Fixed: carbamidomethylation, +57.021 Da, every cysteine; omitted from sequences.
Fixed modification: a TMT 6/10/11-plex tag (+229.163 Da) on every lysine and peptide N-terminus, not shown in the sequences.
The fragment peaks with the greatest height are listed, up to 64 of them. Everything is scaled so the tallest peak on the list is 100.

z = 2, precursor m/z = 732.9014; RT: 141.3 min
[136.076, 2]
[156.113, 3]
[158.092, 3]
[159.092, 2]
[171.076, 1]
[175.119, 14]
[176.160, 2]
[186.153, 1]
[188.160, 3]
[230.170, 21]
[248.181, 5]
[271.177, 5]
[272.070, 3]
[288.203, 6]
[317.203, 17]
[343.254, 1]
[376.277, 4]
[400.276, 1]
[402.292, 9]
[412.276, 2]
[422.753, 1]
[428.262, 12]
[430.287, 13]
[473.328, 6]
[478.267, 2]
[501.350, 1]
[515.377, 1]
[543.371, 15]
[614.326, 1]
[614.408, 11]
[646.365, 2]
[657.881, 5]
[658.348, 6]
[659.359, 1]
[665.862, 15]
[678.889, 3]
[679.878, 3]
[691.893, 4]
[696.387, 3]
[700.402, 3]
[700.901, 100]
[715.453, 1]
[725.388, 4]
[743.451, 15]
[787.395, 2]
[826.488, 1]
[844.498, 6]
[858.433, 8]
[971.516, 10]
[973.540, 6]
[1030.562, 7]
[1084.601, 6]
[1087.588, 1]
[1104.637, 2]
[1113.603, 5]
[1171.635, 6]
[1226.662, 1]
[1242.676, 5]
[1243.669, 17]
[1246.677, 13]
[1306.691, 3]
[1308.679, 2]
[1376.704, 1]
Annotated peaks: 175.12 = y1 | 288.20 = y2 | 317.20 = b1 | 430.29 = b2 | 543.37 = b3 | 614.41 = b4 | 743.45 = b5 | 844.50 = b6 | 973.54 = b7 | 1030.56 = b8 | 158.09 = y1-NH3 | 271.18 = y2-NH3 | 428.26 = y4-CH4SO | 658.35 = y6-CH4SO | 787.40 = y7-CH4SO | 858.43 = y8-CH4SO | 971.52 = y9-CH4SO | 1084.60 = y10-CH4SO | 412.28 = b2-H2O | 826.49 = b6-H2O | 1113.60 = b9-CH4SO | 402.29 = a2 | 515.38 = a3 | 715.45 = a5 | 700.90 = parent-CH4SO^2+ | 230.17 = cleaved tag
Candidates, best first: {"SILAETEGM[+15.9949]LR": "99%"}
Calculated mass: 1463.7857 Da
Matched intensity: 70%
Cleavages seen: 10 of 10
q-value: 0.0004
From protein: Ribosome-binding protein 1 (RRBP1, Q9P2E9)
Position in protein: 1133-1143
Species: Homo sapiens

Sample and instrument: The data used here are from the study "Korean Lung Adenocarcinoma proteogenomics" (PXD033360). The sample was obtained from Homo sapiens. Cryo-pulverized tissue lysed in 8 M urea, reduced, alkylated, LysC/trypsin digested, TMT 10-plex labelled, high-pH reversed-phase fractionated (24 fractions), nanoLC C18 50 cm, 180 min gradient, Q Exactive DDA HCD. Experimental condition: material: lung tissue; clinical group: never-smoker lung adenocarcinoma without EGFR or ALK alteration; extract: tryptic peptides, high-pH reversed-phase fraction, global proteome; fraction: 13. The protein sample was treated with trypsin for digestion. MS2 spectra: HCD, acquired on Q Exactive.